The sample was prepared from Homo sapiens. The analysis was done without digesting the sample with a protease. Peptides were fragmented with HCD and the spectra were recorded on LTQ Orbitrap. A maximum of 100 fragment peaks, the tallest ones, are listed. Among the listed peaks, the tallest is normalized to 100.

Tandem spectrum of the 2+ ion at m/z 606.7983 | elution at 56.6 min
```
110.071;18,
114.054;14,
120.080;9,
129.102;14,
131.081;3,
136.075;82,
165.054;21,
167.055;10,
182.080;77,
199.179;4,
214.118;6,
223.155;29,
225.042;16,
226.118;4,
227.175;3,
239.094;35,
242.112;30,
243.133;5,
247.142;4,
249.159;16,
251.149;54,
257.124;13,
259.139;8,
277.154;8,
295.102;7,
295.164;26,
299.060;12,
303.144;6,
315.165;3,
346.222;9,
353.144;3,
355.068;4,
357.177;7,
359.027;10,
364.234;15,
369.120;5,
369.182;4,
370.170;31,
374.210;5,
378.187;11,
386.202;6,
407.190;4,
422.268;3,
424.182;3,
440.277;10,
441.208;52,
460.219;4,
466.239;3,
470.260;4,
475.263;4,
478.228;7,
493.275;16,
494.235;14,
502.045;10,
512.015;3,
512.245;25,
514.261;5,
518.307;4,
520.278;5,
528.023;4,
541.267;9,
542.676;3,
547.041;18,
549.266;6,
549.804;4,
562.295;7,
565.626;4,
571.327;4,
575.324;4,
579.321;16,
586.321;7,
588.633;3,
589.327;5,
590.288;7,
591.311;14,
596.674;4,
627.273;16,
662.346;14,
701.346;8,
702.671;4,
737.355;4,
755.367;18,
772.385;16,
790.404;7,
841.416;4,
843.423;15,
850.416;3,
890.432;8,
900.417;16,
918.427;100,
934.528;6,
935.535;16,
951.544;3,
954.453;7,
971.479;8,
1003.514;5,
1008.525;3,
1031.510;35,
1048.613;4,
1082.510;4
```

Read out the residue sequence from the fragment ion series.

Charge 2+ and m/z 606.7983 put the neutral mass of the precursor at 1211.582 Da.

In the y series, reading runs from the C-terminus and begins at water plus a proton (19.018):
y1 182.080: +163.062 = Y
y2 295.164: +113.084 = L/I
y4 586.321: +291.157 = possibly K + Y
y5 701.346: +115.025 = D
y6 772.385: +71.039 = A
y7 843.423: +71.038 = A
y8 971.479: +128.056 = Q
Last y -> MH+ (whole peptide): 241.11 = residues not identified by this step

Series: b; read from: N-terminus; start: a proton (1.007):
b1 114.054: +113.047 = A with the terminal +42.01
b2 242.112: +128.058 = Q
b3 370.170: +128.058 = Q
b4 441.208: +71.038 = A
b5 512.245: +71.037 = A
b6 627.273: +115.028 = D
b7 755.367: +128.094 = K
b8 918.427: +163.060 = Y
b9 1031.510: +113.083 = L/I
Step from the last b ion to MH+ less water: 163.07 = Y

We match the spectrum to (ac)-AQQAADKYLY, calculated mass 1211.582 Da. The masses do not tell L from I, so that choice is not read from the ladders.

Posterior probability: 0.99
Labelled peaks: 182.080 -> y_1, 295.164 -> y_2, 586.321 -> y_4, 701.346 -> y_5, 772.385 -> y_6, 843.423 -> y_7, 971.479 -> y_8, 114.054 -> b_1, 242.112 -> b_2, 370.170 -> b_3, 441.208 -> b_4, 512.245 -> b_5, 627.273 -> b_6, 755.367 -> b_7, 378.187 -> b_7(2+), 918.427 -> b_8, 1031.510 -> b_9, 277.154 -> y_2-H2O, 954.453 -> y_8-NH3, 1082.510 -> y_9-NH3, 541.267 -> y_9-H2O(2+), 353.144 -> b_3-NH3, 424.182 -> b_4-NH3, 494.235 -> b_5-H2O, 737.355 -> b_7-H2O, 369.182 -> b_7-H2O(2+), 900.417 -> b_8-H2O, 214.118 -> a_2, 890.432 -> a_8, 1003.514 -> a_9, 257.124 -> internal-QQ, 315.165 -> internal-ADK, 386.202 -> internal-AADK, 407.190 -> internal-DKY, 478.228 -> internal-ADKY, 520.278 -> internal-DKYL, 136.075 -> immonium Y